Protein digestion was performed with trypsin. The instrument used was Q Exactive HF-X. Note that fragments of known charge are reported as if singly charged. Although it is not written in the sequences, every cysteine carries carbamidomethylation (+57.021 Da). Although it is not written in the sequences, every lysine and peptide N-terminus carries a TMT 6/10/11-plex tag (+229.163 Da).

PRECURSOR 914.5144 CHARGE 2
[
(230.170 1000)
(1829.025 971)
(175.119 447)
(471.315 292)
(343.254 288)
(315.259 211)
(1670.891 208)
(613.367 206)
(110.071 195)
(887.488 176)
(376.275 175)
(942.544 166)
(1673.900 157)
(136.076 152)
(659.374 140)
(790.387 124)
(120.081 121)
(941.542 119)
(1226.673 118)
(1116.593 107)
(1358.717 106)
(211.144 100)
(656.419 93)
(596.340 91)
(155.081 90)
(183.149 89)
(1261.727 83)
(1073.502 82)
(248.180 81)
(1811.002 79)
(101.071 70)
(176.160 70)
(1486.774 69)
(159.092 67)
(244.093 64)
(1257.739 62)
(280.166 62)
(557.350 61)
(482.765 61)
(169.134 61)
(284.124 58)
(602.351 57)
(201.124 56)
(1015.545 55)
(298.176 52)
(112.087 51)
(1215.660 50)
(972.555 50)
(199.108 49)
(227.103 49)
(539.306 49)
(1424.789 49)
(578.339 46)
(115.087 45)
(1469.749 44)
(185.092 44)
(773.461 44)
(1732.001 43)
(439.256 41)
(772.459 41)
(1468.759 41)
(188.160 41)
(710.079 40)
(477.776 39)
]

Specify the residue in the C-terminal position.
Arginine [R].

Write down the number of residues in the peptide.
A total of 14 residues.

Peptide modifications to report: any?
No modifications to list.

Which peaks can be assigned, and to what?
101.071 (Q immonium), 112.087 (R-NH3 immonium), 175.119 (y1), 230.170 (intact tag), 280.166 (int. TVP-H2O), 298.176 (int. TVP), 315.259 (a1), 343.254 (b1), 439.256 (int. PLLD), 471.315 (b2), 596.340 (y5-NH3), 602.351 (b3), 613.367 (y5), 659.374 (b4), 772.459 (b5), 887.488 (b6), 941.542 (y8), 1015.545 (b7), 1116.593 (b8), 1215.660 (b9), 1226.673 (y11), 1468.759 (y13-NH3), 1469.749 (y13-NH3 iso1)

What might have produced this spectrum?
IQMGIDQTVPLLDR
Confidence: 0.99

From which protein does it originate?
BLOC-1-related complex subunit 5 (BORCS5, Q969J3), residues 159 to 172.

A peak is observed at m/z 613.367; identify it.
m/z 613.367, ion y5, the last 5 residues (PLLDR), charge 1+.

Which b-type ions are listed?
b1, b2, b3, b4, b5, b6, b7, b8 and b9.

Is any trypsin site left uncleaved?
The peptide contains none.